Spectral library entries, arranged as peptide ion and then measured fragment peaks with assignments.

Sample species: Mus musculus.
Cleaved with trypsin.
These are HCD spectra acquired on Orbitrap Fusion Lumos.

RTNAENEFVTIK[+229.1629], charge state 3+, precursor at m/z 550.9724
120.081 46 Imm-F
178.202 5
187.144 11
201.123 3 internal VT
219.149 3
226.082 4 internal EN-H2O
230.170 7 cleaved tag
244.093 4 internal EN
372.199 4 b3
376.276 68 y1
408.186 6 b7^2
415.241 3 a4
443.236 8 b4
489.360 35 y2
544.284 5 a5
546.381 3
555.252 2 b5-NH3
572.279 23 b5
572.397 2 y3-H2O
589.305 2
590.408 76 y3
658.327 3 a6
669.296 3 b6-NH3
671.465 3 y4-H2O
686.322 29 b6
689.476 25 y4
770.342 5
787.369 44 a7
798.338 6 b7-NH3
815.364 100 b7
836.544 5 y5
917.411 5
934.437 30 a8
945.406 3 b8-NH3
962.432 36 b8
1016.478 2
1033.505 14 a9
1061.500 4 b9
1134.554 2
1144.537 8 b10-H2O
Assignment confidence: confident, 99%